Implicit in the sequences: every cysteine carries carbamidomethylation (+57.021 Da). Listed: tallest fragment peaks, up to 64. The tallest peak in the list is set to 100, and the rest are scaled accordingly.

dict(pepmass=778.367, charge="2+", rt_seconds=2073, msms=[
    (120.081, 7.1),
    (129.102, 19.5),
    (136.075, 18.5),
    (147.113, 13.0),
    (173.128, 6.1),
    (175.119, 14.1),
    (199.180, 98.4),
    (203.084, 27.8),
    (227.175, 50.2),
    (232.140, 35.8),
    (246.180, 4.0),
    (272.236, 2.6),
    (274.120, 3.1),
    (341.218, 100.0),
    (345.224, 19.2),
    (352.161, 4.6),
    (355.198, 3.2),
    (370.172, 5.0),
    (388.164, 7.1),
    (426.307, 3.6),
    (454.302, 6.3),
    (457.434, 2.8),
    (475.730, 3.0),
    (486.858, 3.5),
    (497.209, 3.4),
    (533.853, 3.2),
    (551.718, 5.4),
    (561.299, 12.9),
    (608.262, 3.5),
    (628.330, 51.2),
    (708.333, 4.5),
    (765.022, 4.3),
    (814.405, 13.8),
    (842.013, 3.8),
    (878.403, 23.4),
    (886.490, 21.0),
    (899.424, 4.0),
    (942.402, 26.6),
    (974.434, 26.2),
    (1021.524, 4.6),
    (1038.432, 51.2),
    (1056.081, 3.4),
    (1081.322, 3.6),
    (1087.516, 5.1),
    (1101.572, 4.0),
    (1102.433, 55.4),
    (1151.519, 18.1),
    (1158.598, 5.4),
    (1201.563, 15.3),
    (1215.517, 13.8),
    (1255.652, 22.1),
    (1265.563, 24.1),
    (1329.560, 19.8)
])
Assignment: IINICSM[Oxidation]M[Oxidation]SELGR [confident]
Modifications: oxidation on M7 and oxidation on M8
Chemical formula: C62H110N18O22S3
Intensity explained: 65%
Cleavages seen: 9 of 12
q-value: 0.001
Interpreted peaks: 175.119 [y1+], 199.180 [a2+], 227.175 [b2+], 232.140 [y2+], 274.120 [int(IC)], 341.218 [b3+], 345.224 [y3+], 388.164 [int(NIC)], 426.307 [a4+], 454.302 [b4+], 551.718 [y9++], 561.299 [y5+], 608.262 [y10++], 708.333 [y6+], 878.403 [y8-CH4SO+], 942.402 [y8+], 1038.432 [y9-CH4SO+], 1102.433 [y9+], 1151.519 [y10-CH4SO+], 1215.517 [y10+], 1265.563 [y11-CH4SO+], 1329.560 [y11+]

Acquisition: The digesting enzyme was trypsin. Spectrometer: Q Exactive HF.